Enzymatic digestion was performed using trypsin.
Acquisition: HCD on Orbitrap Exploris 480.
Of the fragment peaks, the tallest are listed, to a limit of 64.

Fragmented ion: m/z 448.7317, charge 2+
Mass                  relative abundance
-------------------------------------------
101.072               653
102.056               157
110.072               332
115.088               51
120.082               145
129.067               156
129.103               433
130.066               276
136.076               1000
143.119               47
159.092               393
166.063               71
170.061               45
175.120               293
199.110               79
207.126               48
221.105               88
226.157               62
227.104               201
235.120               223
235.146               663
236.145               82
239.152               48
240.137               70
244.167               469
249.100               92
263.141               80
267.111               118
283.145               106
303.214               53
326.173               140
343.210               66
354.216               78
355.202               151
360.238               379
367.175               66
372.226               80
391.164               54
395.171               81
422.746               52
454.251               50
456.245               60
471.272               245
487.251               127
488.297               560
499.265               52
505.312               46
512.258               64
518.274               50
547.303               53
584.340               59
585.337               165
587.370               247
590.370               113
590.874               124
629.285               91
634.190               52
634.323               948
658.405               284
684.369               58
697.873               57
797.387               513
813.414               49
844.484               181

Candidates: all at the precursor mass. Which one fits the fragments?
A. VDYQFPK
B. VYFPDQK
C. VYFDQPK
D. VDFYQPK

Choice C (VYFDQPK).

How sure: 0.99
Assigned peaks:
101.072	immonium Q
120.082	immonium F
129.103	y1-H2O
136.076	immonium Y
226.157	y2-H2O
235.146	a2
244.167	y2
263.141	b2
354.216	y3-H2O
355.202	y3-NH3
372.226	y3
391.164	int FDQ
487.251	y4
634.323	y5
797.387	y6
Looks chimeric with: GAEHPHLAQKPEVWAVQGKR, 5+, precursor 448.45. Ions: b2 129.067, y1 175.120, y2 303.214, y3 360.238, b4 395.171, y4 488.297, y5 587.370, b6 629.285, y6 658.405, y7 844.484